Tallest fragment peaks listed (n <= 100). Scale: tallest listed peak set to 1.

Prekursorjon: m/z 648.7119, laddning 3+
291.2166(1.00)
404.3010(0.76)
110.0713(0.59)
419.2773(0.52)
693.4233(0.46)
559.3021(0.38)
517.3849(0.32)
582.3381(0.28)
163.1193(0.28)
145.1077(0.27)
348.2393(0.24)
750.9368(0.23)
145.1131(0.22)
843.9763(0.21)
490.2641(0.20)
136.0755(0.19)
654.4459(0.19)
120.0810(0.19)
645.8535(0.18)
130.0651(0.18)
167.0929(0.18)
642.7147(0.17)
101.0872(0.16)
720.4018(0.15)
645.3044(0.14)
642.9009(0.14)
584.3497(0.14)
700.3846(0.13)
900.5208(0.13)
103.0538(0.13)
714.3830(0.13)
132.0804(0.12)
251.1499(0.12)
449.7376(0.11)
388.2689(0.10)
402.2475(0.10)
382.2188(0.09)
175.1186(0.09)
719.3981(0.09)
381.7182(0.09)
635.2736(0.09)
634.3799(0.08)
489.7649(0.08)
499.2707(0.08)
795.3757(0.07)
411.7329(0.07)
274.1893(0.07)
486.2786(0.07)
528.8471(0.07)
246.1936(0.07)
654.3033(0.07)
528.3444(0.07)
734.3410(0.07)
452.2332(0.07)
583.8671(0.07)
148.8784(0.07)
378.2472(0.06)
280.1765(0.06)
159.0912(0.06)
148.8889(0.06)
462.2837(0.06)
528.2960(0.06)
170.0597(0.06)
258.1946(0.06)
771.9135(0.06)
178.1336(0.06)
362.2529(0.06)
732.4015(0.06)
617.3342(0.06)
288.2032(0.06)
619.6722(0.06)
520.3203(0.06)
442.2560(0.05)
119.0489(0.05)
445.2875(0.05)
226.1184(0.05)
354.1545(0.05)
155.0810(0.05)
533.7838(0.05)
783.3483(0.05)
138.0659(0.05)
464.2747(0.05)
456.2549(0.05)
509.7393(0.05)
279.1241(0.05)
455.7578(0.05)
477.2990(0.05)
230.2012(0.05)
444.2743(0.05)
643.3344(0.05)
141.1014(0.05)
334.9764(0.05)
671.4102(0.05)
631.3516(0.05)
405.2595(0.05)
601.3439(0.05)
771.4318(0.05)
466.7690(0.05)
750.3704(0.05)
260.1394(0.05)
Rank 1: (itraq4)-IWDTTQK(itraq4)EHLLK(itraq4)
Match confidence: 0.99
PTMs: an iTRAQ 4-plex tag on the N-terminus, an iTRAQ 4-plex tag on K7 and an iTRAQ 4-plex tag on K12
Monoisotopic mass: 1943.1206 Da
Precursor mass error: -3.4 ppm
Bond coverage: 9 of 11
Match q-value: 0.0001
From protein: WD repeat-containing protein 1 (WDR1, O75083)
Position in protein: 84-95
Taxon: Homo sapiens
Observed mass: 1943.114 Da
Stretches of unproven order: T5-Q6, K7-E8
Annotated peaks: y1 at 291.2166, y2 at 404.3010, imm. H at 110.0713, y9++ at 693.4233, b3 at 559.3021, y3 at 517.3849, y10++ at 750.9368, y11++ at 843.9763, y4 at 654.4459, b8++ at 645.8535, parent-H2O+++ at 642.7147, y8++ at 642.9009, b9++ at 714.3830, int(HL) at 251.1499, int(K(itraq4)E) at 402.2475, y1-NH3 at 274.1893, y6++ iso1 at 528.8471, y6++ at 528.3444, y7-NH3++ at 583.8671, imm. W at 159.0912, b1 at 258.1946, a1 at 230.2012, b2 at 444.2743, int(TQK(itraq4)E) at 631.3516

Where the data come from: The specimen is from Homo sapiens. For digestion, trypsin was used. The instrument in this experiment was LTQ Orbitrap; ions were fragmented by HCD.